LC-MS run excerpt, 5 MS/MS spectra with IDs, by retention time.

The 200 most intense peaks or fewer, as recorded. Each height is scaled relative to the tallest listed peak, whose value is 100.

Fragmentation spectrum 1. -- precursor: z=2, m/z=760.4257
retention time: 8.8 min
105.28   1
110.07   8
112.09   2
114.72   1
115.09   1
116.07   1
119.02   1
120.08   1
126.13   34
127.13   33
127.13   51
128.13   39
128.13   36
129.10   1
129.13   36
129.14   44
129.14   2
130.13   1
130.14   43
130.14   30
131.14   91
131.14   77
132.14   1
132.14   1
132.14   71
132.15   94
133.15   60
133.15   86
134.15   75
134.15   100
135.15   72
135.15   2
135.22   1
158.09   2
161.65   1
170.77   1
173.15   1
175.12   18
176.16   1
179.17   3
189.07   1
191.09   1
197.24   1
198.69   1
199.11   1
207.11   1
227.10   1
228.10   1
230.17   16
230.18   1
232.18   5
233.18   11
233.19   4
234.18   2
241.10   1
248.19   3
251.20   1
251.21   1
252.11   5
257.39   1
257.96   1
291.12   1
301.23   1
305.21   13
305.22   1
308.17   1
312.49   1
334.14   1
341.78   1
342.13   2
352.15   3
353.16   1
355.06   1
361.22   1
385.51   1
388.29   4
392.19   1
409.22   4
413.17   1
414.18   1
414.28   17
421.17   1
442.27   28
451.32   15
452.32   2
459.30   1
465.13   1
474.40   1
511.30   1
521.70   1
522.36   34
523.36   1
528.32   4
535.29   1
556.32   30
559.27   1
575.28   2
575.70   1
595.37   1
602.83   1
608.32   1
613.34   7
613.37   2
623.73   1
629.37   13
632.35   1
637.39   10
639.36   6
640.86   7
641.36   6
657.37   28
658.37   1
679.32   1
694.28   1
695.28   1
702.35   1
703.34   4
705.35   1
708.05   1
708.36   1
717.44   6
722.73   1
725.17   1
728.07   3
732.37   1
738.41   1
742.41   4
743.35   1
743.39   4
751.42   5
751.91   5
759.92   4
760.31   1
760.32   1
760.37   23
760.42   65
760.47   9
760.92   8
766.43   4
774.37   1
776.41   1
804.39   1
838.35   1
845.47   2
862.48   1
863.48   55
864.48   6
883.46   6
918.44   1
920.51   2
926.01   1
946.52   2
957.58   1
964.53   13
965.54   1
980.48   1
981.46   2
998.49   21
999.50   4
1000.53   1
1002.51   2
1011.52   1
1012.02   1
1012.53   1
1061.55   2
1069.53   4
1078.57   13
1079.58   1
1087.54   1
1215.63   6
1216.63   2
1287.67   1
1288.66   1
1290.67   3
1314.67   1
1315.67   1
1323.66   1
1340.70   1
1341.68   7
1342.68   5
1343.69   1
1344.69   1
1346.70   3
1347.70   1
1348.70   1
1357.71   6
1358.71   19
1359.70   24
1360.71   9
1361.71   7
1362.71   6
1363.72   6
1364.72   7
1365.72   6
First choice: (+304.21)-HNTPEDAK(+304.21), probability 99%
Molecular formula: C53[13C]14H108N14[15N]4O21; Bond coverage: 7 of 7; Residues the ladder does not order: none
Assigned peaks:
ion	m/z
y1	451.32
y2	522.36
y3	637.39
y4	766.43
y5	863.48
y6	964.53
y7	1078.57
b1	442.27
b2	556.32
b3	657.37
b5	883.46
b6	998.49
b7	1069.53
y5-H2O	845.47
y6-H2O	946.52
y7-NH3	1061.55
b3-H2O	639.36
b6-H2O	980.48
b6-NH3	981.46
a1	414.28
a2	528.32
a3	629.37
p-H2O++	751.42
p-NH3++	751.91
p++	760.42
internal TP	199.11
internal PE	227.10
internal PED	342.13
internal PEDA	413.17
imm. H	110.07
tag ion	305.21
reporter ion	126.13
reporter ion	127.13
reporter ion	127.13
reporter ion	128.13
reporter ion	128.13
reporter ion	129.13
reporter ion	129.14
reporter ion	129.14
reporter ion	130.13
reporter ion	130.14
reporter ion	130.14
reporter ion	131.14
reporter ion	131.14
reporter ion	132.14
reporter ion	132.14
reporter ion	132.14
reporter ion	132.15
reporter ion	133.15
reporter ion	133.15
reporter ion	134.15
reporter ion	134.15
reporter ion	135.15
reporter ion	135.15
y1 iso1	452.32
y2 iso1	523.36
b3 iso1	658.37
p++ iso1	760.92
y5 iso1	864.48
y6 iso1	965.54
b6 iso1	999.50
y7 iso1	1079.58

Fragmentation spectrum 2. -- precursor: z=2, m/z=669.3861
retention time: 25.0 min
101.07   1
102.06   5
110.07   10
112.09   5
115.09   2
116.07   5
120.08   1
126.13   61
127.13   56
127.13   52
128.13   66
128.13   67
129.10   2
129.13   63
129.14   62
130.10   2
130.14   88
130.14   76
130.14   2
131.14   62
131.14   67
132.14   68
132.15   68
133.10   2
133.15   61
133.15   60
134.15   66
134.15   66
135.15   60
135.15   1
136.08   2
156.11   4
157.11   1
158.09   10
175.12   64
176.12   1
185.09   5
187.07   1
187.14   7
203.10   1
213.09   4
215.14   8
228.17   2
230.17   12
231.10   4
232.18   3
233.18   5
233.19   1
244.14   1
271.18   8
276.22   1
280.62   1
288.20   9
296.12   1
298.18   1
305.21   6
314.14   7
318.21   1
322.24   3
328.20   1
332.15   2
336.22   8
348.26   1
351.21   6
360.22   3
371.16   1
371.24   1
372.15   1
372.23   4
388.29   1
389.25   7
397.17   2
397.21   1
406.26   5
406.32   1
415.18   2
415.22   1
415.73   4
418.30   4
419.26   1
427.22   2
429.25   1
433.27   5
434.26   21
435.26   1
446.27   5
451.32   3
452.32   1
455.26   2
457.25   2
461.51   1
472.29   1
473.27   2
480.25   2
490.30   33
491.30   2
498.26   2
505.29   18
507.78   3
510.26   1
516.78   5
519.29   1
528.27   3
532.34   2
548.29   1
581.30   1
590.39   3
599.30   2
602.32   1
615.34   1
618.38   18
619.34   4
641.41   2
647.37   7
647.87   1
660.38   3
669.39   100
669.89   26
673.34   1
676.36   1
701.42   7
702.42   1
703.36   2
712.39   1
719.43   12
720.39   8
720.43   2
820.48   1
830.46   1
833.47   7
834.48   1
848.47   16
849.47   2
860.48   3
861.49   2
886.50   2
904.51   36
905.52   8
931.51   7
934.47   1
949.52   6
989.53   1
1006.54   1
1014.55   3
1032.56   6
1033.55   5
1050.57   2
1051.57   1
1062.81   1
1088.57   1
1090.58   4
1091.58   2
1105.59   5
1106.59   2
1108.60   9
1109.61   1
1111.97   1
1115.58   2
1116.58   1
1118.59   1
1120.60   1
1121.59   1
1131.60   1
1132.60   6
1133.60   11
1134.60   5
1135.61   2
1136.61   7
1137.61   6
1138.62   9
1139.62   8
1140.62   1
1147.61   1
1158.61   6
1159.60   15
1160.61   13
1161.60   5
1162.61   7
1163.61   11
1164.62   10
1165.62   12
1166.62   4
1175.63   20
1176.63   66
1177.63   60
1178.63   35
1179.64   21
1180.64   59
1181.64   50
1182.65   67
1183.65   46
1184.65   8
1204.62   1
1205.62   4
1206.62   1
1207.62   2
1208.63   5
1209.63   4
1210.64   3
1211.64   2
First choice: (+304.21)-EALTETTLR, probability 99%
Molecular formula: C51[13C]7H101N13[15N]2O20; Bond coverage: 8 of 8; Residues the ladder does not order: none
Assigned peaks:
ion	m/z
y1	175.12
y2	288.20
y3	389.25
y4	490.30
y5	619.34
y6	720.39
y7	833.47
y8	904.51
b1	434.26
b2	505.29
b3	618.38
b4	719.43
b5	848.47
b6	949.52
b7	1050.57
y1-H2O	157.11
y1-NH3	158.09
y2-NH3	271.18
y3-H2O	371.24
y3-NH3	372.23
y4-H2O	472.29
y4-NH3	473.27
y5-NH3	602.32
y6-NH3	703.36
y8-H2O	886.50
b4-H2O	701.42
b5-H2O	830.46
b6-H2O	931.51
b7-H2O	1032.56
a1	406.26
a3	590.39
a5	820.48
p-H2O++	660.38
p++	669.39
internal TET-H2O	314.14
internal TET	332.15
internal ALTE	415.22
imm. E	102.06
imm. R-NH3	112.09
tag ion	305.21
reporter ion	126.13
reporter ion	127.13
reporter ion	127.13
reporter ion	128.13
reporter ion	128.13
reporter ion	129.13
reporter ion	129.14
reporter ion	130.14
reporter ion	130.14
reporter ion	130.14
reporter ion	131.14
reporter ion	131.14
reporter ion	132.14
reporter ion	132.15
reporter ion	133.15
reporter ion	133.15
reporter ion	134.15
reporter ion	134.15
reporter ion	135.15
reporter ion	135.15
y1 iso1	176.12
b1 iso1	435.26
y4 iso1	491.30
p++ iso1	669.89
b4-H2O iso1	702.42
b4 iso1	720.43
y7 iso1	834.48
b5 iso1	849.47
y8 iso1	905.52
b7-H2O iso1	1033.55
b7 iso1	1051.57

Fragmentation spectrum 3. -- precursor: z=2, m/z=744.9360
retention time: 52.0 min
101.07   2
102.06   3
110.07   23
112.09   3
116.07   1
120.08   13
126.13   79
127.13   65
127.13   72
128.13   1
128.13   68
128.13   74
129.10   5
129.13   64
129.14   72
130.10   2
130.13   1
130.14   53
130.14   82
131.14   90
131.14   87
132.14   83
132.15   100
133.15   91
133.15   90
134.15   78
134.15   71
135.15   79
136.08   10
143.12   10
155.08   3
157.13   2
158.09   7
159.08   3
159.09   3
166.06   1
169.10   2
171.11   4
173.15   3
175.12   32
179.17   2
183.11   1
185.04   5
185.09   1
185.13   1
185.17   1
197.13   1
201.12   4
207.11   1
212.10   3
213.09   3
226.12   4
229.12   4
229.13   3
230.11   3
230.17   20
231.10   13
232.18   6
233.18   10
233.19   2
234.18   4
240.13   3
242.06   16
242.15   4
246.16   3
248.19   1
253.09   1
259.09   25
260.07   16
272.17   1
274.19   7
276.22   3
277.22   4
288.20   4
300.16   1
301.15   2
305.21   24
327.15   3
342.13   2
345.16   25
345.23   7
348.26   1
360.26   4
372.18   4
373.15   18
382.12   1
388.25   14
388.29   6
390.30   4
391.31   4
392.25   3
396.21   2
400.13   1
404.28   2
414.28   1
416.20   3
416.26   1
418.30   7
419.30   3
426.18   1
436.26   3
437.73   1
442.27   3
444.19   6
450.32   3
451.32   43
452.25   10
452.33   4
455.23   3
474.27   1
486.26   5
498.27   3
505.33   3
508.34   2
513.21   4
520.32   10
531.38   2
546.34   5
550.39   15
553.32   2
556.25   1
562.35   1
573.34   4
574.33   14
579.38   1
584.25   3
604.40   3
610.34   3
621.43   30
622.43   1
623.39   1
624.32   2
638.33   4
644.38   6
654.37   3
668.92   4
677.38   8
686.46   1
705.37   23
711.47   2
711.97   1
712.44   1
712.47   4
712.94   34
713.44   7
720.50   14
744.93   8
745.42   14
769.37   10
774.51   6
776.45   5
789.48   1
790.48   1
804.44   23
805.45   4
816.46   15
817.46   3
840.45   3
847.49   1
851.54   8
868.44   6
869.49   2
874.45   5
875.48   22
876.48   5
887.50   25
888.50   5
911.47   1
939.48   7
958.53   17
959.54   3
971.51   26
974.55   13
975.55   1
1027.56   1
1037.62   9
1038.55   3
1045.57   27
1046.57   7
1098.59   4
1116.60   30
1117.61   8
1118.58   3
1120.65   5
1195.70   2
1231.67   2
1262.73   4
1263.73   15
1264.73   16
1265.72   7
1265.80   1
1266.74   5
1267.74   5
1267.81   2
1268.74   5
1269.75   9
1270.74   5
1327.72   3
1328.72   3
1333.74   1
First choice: (+304.21)-M(+15.99)WMVAVK(+304.21), probability 99%
Molecular formula: C56[13C]14H115N11[15N]4O15S2; Bond coverage: 6 of 6; Residues the ladder does not order: none
Assigned peaks:
ion	m/z
y1	451.32
y2	550.39
y3	621.43
y4	720.50
y5	851.54
y6	1037.62
b1	452.25
b2	638.33
b3	769.37
b4	868.44
b5	939.48
b6	1038.55
y3-NH3	604.40
b2-CH4SO	574.33
b3-CH4SO	705.37
b4-CH4SO	804.44
b5-CH4SO	875.48
b6-CH4SO	974.55
a2	610.34
a4	840.45
p-CH4SO++	712.94
p++	744.93
imm. W	159.09
tag ion	305.21
reporter ion	126.13
reporter ion	127.13
reporter ion	127.13
reporter ion	128.13
reporter ion	128.13
reporter ion	128.13
reporter ion	129.13
reporter ion	129.14
reporter ion	130.13
reporter ion	130.14
reporter ion	130.14
reporter ion	131.14
reporter ion	131.14
reporter ion	132.14
reporter ion	132.15
reporter ion	133.15
reporter ion	133.15
reporter ion	134.15
reporter ion	134.15
reporter ion	135.15
y1 iso1	452.33
y3 iso1	622.43
p-CH4SO++ iso1	713.44
b4-CH4SO iso1	805.45
b5-CH4SO iso1	876.48
b6-CH4SO iso1	975.55

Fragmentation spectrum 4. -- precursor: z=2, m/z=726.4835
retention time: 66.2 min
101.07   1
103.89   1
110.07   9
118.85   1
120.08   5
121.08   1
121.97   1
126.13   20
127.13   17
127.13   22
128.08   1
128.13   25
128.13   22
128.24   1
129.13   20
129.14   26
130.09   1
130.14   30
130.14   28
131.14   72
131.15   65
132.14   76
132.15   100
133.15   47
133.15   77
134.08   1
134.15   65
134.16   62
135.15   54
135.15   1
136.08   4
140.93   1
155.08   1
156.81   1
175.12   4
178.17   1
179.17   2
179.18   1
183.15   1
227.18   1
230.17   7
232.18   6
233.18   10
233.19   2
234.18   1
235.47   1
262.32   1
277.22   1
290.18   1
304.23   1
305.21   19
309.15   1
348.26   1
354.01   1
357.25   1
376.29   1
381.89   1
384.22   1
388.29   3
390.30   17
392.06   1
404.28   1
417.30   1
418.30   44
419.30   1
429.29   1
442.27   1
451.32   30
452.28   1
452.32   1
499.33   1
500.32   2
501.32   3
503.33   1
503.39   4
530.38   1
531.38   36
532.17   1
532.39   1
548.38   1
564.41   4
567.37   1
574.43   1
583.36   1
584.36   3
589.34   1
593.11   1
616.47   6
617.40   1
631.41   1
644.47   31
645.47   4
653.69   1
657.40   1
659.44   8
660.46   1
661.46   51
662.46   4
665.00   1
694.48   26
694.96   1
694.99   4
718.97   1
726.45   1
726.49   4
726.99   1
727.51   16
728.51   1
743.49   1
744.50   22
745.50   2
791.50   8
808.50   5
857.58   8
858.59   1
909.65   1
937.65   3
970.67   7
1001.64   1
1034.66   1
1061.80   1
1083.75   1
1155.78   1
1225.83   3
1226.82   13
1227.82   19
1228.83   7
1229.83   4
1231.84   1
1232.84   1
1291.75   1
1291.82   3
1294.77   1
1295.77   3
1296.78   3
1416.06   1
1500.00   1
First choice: (+304.21)-LLLM(+15.99)PLK(+304.21), probability 99%
Molecular formula: C56[13C]14H124N10[15N]4O15S; Bond coverage: 6 of 6; Residues the ladder does not order: none
Assigned peaks:
ion	m/z
y1	451.32
y2	564.41
y3	661.46
y4	808.50
y6	1034.66
b1	418.30
b2	531.38
b3	644.47
b4	791.50
b6	1001.64
y4-CH4SO	744.50
y5-CH4SO	857.58
y6-CH4SO	970.67
b4-CH4SO	727.51
b6-CH4SO	937.65
a1	390.30
a2	503.39
a3	616.47
p-CH4SO++	694.48
p++	726.49
internal LL	227.18
tag ion	305.21
reporter ion	126.13
reporter ion	127.13
reporter ion	127.13
reporter ion	128.13
reporter ion	128.13
reporter ion	129.13
reporter ion	129.14
reporter ion	130.14
reporter ion	130.14
reporter ion	131.14
reporter ion	131.15
reporter ion	132.14
reporter ion	132.15
reporter ion	133.15
reporter ion	133.15
reporter ion	134.15
reporter ion	134.16
reporter ion	135.15
reporter ion	135.15
b1 iso1	419.30
y1 iso1	452.32
b2 iso1	532.39
b3 iso1	645.47
y3 iso1	662.46
p-CH4SO++ iso1	694.99
p++ iso1	726.99
b4-CH4SO iso1	728.51
y4-CH4SO iso1	745.50
y5-CH4SO iso1	858.59

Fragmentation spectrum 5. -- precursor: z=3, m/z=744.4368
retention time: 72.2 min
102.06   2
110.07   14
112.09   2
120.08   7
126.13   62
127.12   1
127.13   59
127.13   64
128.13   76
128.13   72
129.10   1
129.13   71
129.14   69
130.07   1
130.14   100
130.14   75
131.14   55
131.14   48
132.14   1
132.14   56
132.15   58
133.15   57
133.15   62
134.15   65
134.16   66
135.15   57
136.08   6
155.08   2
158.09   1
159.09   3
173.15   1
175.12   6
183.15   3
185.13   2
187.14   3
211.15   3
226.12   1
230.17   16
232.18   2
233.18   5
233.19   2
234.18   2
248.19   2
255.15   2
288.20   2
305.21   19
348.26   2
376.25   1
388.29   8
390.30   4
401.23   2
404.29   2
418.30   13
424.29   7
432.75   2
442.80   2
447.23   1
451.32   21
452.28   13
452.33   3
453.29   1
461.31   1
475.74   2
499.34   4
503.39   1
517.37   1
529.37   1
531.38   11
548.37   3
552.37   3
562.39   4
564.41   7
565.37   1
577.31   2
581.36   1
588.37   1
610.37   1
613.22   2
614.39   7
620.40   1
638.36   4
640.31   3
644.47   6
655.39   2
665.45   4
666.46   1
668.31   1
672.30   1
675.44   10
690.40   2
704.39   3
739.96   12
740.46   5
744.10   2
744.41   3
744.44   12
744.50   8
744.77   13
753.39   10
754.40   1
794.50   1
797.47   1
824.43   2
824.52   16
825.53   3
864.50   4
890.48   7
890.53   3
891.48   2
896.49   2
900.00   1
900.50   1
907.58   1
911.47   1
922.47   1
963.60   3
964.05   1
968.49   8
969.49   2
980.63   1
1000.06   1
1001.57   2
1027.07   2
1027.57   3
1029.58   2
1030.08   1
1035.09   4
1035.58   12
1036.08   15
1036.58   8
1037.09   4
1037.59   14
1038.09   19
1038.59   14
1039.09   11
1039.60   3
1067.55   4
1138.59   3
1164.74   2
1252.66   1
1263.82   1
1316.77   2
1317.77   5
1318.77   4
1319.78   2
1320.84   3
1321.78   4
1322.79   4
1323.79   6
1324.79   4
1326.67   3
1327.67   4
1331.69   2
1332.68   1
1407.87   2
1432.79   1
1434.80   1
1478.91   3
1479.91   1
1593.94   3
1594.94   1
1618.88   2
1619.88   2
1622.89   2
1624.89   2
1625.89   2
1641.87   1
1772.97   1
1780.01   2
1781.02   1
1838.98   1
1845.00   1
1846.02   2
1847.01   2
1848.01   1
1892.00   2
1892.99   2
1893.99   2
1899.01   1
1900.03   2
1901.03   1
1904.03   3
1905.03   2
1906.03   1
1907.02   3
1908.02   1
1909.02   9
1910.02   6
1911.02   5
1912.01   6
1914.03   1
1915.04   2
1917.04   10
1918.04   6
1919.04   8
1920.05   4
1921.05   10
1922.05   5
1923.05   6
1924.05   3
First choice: (+304.21)-FWDASGVALRPLYK(+304.21), probability 99%
Molecular formula: C94[13C]14H165N21[15N]4O25; Bond coverage: 12 of 13; Residues the ladder does not order: P11-L12
Assigned peaks:
ion	m/z
y1	451.32
y2	614.39
y4	824.52
y5	980.63
y7	1164.74
y8	1263.82
y9	1320.84
y10	1407.87
y11	1478.91
y11++	739.96
y12	1593.94
y12++	797.47
y13	1780.01
b1	452.28
b2	638.36
b3	753.39
b4	824.43
b5	911.47
b6	968.49
b7	1067.55
b8	1138.59
b10++	704.39
y5-NH3	963.60
a1	424.29
a2	610.37
p+++	744.44
imm. R-NH3	112.09
imm. F	120.08
imm. Y	136.08
imm. W	159.09
tag ion	305.21
reporter ion	126.13
reporter ion	127.12
reporter ion	127.13
reporter ion	127.13
reporter ion	128.13
reporter ion	128.13
reporter ion	129.13
reporter ion	129.14
reporter ion	130.14
reporter ion	130.14
reporter ion	131.14
reporter ion	131.14
reporter ion	132.14
reporter ion	132.14
reporter ion	132.15
reporter ion	133.15
reporter ion	133.15
reporter ion	134.15
reporter ion	134.16
reporter ion	135.15
y1 iso1	452.33
b1 iso1	453.29
y11++ iso1	740.46
p+++ iso1	744.77
b3 iso1	754.40
y4 iso1	825.53
b6 iso1	969.49
y11 iso1	1479.91
y12 iso1	1594.94
y13 iso1	1781.02

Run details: The origin of the sample is Mus musculus. The study examines how protein solubility changes in mouse liver with age, profiling soluble and insoluble (insolubilome) protein fractions. Liver tissue fractions from mice of different ages were TMT 18-plex labelled, pooled and fractionated, so each run holds all conditions. Sample conditions: run type: fraction series; material: liver; fraction: 22. Digested with trypsin. Fragmentation: HCD; instrument: Orbitrap Exploris 480.